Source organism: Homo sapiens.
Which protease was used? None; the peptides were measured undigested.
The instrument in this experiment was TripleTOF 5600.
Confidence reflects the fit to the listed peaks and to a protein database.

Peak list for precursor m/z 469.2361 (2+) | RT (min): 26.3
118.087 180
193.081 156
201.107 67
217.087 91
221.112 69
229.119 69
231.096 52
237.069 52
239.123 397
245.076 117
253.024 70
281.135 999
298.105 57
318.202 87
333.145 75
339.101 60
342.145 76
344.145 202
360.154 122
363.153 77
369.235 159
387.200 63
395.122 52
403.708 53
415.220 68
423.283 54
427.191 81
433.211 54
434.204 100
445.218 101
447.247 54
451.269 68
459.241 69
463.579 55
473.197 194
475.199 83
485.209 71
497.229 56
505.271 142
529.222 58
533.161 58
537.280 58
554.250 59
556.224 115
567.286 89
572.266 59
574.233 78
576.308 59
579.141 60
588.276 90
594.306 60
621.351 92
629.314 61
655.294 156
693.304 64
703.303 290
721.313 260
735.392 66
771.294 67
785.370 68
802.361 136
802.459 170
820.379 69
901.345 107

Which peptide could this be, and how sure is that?
DEVEFTVV (confidence 0.99)

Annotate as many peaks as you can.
{"118.09": "y1", "217.09": "a2", "245.08": "b2", "318.20": "y3", "344.15": "b3", "447.25": "y4-H2O", "473.20": "b4", "576.31": "y5-H2O", "594.31": "y5", "693.30": "a6", "703.30": "b6-H2O", "721.31": "b6", "802.36": "b7-H2O", "820.38": "b7"}

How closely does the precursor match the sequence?
Error in ppm: +14.5 (calculated m/z 469.2293).